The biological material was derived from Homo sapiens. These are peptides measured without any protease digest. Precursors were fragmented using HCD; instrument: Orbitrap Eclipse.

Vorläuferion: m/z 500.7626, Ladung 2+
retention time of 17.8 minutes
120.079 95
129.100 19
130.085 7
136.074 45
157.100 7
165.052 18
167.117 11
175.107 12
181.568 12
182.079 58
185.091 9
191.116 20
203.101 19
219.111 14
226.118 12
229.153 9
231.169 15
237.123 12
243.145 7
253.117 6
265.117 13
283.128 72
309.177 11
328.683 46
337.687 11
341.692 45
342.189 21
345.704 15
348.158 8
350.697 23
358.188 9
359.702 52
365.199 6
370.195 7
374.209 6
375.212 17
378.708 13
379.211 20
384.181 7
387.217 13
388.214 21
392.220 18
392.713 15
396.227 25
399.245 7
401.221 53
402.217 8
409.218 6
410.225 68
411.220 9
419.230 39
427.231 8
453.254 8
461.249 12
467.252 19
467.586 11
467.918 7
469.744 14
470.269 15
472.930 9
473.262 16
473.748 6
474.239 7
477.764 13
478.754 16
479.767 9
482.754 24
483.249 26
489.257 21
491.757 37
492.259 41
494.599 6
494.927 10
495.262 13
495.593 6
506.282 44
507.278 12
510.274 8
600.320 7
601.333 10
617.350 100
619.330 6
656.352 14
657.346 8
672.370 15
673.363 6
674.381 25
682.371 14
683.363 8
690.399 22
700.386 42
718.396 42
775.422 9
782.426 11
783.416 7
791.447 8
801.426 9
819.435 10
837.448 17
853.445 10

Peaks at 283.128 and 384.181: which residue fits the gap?
Difference 101.053, in line with threonine (T) (residue mass 101.048).

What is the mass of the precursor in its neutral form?
It is 999.511 Da, since (m/z − 1.00728) × 2 gives that value.

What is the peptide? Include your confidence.
FARNKTTY
Estimated probability: 99%

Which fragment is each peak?
617.350,b5
120.079,immonium F
283.128,y2
410.225,b7²⁺
182.079,y1
401.221,b7-H2O²⁺
359.702,b6²⁺
136.074,immonium Y
718.396,b6
700.386,b6-H2O
492.259,precursor-NH3²⁺
491.757,precursor-H2O²⁺
350.697,b6-H2O²⁺
690.399,a6
342.189,ARN internal
489.257,b4
191.116,a2
203.101,TT internal
375.212,b3
219.111,b2
265.117,y2-H2O
175.107,TT-CO internal
782.426,y6
309.177,b5²⁺
819.435,b7
853.445,y7
801.426,b7-H2O
358.188,b3-NH3
185.091,TT-H2O internal
791.447,a7
427.231,y7²⁺
384.181,y3
600.320,b5-NH3
399.245,RNK internal
243.145,NK internal

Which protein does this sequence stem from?
Phospholipase A2, membrane associated (PLA2G2A, P14555), residues 118 to 125.

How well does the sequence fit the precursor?
The error is -3.1 ppm, given a calculated m/z of 500.7642.